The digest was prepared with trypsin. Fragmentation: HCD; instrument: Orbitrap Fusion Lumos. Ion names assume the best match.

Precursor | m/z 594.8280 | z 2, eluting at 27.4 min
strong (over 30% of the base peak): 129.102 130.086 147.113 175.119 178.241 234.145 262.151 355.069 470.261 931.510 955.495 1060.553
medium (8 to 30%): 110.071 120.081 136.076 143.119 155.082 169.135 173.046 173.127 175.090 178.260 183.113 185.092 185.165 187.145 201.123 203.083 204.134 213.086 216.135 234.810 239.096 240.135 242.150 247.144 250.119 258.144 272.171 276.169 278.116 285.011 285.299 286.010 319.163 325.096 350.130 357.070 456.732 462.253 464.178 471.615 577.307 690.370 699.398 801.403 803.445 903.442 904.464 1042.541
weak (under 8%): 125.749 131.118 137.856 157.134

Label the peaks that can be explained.
147.11 [y1], 234.15 [y2], 462.25 [y4], 690.37 [y6], 931.51 [y8], 1060.55 [y9], 258.14 [b2], 1042.54 [b9], 129.10 [y1-H2O], 130.09 [y1-NH3], 216.14 [y2-H2O], 801.40 [y7-NH3], 240.14 [b2-H2O], 470.26 [int. LQEV]

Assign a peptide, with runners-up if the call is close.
{"KELQEVLDSK": 0.99}

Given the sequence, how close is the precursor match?
Theory gives m/z 594.8272; the error is then +1.4 ppm.

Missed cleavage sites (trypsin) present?
1, on the C-terminal side of K1.

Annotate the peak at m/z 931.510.
Ion y8 is the peak at m/z 931.510: the last 8 residues (LQEVLDSK), charge 1+.

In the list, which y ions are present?
y1, y2, y4, y6, y8 and y9.